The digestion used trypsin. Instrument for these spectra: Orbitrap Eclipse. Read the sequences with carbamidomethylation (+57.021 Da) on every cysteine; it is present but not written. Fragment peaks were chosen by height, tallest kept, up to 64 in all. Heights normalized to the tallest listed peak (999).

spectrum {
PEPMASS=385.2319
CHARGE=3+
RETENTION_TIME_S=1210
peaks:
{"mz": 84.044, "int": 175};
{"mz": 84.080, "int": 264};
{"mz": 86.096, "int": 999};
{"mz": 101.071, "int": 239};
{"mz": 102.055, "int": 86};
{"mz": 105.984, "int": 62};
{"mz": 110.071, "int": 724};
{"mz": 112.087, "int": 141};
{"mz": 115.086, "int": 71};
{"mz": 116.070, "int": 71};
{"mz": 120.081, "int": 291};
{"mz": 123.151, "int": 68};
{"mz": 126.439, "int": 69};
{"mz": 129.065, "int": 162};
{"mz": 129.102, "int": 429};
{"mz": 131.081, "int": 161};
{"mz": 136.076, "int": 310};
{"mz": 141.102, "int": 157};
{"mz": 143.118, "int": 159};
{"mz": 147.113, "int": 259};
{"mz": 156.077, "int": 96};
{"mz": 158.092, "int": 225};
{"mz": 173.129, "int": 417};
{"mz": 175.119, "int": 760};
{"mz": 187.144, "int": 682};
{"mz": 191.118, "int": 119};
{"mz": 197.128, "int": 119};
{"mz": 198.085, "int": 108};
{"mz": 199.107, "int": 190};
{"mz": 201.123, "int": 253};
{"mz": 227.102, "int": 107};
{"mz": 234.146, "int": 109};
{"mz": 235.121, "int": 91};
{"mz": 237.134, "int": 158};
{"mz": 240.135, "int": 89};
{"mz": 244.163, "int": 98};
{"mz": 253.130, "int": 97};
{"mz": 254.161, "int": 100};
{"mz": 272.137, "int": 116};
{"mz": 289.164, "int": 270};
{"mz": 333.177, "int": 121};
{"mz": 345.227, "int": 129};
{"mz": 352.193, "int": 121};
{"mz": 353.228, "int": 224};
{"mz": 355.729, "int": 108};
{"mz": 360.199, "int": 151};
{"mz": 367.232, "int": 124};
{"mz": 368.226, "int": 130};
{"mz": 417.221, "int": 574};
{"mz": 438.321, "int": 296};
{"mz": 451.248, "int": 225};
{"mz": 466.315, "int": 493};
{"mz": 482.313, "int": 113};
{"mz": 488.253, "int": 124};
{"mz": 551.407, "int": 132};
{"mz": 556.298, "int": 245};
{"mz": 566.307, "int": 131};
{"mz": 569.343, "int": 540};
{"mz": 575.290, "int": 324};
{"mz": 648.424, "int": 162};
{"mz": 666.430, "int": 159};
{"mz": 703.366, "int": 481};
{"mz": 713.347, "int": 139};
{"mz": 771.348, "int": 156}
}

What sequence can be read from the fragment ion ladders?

Precursor neutral mass is 1152.674 Da (m/z 385.2319, charge state 3+).

The y ladder begins at 19.018 (water plus a proton) and is read from the C-terminus:
y1 175.119: +156.101 = R
y ion 289.164: +114.045 = possibly N, or G + G
y ion 360.199: +71.035 = A
y ion 417.221: +57.022 = G
y ion 488.253: +71.032 = A
y ion 575.290: +87.037 = S
How far from the last y ion to MH+? 578.39 = a gap, not read here

b series, reading in from the N-terminus, initial value a proton (1.007):
b2 254.161: +253.154 = maybe P + R; order not shown
b3 353.228: +99.067 = V
b4 466.315: +113.087 = L/I
b6 666.430: +200.115 = maybe L/I + S, or T + V; order not shown

Given the precursor mass, the b ion at 466.315 and the y ion at 575.290 break bonds that are 113.08 apart: L/I

These singly charged ions give only part of the sequence: (253.154 Da)VLLSAGA(114.045 Da)R. Leu and Ile weigh the same, so both are written L.

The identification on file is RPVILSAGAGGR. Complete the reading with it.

RP weighs 253.154, for the gap of 253.154.
GG weighs 114.043, for the gap of 114.045.
Total: 1152.673 Da calculated, 1152.674 Da from the precursor.

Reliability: 0.99
Peak identities:
175.119  y1 +R
289.164  y3 +GG
360.199  y4 +A
417.221  y5 +G
488.253  y6 +A
575.290  y7 +S
254.161  b2 +RP
353.228  b3 +V
466.315  b4 +I
666.430  b6 +LS
158.092  y1-NH3
272.137  y3-NH3
237.134  b2-NH3
648.424  b6-H2O
438.321  a4
86.096  L/I immonium
112.087  R-NH3 immonium